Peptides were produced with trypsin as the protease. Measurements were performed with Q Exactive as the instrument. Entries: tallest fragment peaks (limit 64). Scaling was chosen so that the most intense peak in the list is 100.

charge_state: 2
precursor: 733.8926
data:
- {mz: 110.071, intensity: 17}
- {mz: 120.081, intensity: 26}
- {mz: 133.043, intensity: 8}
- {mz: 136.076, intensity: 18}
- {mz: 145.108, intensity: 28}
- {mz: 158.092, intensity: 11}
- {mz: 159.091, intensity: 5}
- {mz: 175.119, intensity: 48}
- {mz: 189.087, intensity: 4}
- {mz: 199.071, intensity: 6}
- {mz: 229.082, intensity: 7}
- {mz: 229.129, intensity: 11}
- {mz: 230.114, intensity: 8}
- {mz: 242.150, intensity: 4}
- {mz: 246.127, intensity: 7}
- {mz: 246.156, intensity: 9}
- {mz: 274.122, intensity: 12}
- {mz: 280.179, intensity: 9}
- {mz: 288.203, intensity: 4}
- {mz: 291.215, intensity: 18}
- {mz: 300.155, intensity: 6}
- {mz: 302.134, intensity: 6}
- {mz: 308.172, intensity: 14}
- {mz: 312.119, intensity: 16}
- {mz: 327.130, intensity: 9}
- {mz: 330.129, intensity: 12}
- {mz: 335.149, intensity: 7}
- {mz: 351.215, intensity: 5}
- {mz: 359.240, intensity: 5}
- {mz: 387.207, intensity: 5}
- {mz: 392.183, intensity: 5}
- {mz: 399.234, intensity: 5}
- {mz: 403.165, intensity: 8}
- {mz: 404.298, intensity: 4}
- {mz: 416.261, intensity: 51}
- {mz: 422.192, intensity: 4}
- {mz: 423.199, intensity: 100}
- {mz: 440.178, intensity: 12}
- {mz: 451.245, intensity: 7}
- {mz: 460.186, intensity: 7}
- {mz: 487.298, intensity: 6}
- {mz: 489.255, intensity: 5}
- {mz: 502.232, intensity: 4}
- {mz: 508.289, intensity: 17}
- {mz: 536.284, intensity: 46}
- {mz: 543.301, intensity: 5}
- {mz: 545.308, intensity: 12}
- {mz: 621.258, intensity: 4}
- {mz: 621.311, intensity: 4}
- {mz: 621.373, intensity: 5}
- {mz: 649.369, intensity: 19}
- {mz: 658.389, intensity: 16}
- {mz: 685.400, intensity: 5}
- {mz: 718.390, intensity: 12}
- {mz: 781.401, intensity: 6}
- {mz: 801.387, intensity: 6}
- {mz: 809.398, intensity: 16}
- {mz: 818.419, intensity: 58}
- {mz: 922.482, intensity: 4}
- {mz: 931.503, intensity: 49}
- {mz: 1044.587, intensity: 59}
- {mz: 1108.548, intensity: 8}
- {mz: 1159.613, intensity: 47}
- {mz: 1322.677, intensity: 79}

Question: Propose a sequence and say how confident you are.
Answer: [iTRAQ4plex]-YDLLC[Carbamidomethyl]LEGLAR
Match confidence: near certain, 99%

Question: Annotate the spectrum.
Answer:
- C(cam) immonium, 133.043
- Y immonium, 136.076
- intact tag, 145.108
- y1-17, 158.092
- y1, 175.119
- y2-17, 229.129
- internal-GLA, 242.150
- internal-LC[Carbamidomethyl]-28, 246.127
- y2, 246.156
- internal-LC[Carbamidomethyl], 274.122
- a1, 280.179
- internal-LEG, 300.155
- b1, 308.172
- y3, 359.240
- internal-LLC[Carbamidomethyl], 387.207
- y4-17, 399.234
- internal-C[Carbamidomethyl]LE, 403.165
- y4, 416.261
- b2, 423.199
- internal-C[Carbamidomethyl]LEG, 460.186
- internal-DLLC[Carbamidomethyl], 502.232
- a3, 508.289
- b3, 536.284
- y5, 545.308
- a4, 621.373
- b4, 649.369
- y6, 658.389
- a5, 781.401
- y7-17, 801.387
- b5, 809.398
- y7, 818.419
- b6, 922.482
- y8, 931.503
- y9, 1044.587
- b8, 1108.548
- y10, 1159.613